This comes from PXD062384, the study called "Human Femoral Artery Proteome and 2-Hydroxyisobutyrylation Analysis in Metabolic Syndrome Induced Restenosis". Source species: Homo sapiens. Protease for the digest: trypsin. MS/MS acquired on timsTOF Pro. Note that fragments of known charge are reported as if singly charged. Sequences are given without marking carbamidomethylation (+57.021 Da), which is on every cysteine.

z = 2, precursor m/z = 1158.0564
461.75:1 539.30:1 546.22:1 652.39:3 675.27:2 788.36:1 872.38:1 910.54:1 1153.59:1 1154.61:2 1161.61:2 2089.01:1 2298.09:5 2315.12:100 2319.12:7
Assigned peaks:
2315.12	parent
652.39	y5
675.27	b6
546.22	b5
788.36	b7
1153.59	y10
539.30	y4
Ranked matches:
- VEDMAELTCLN(deam)EASVLHNLR [80%]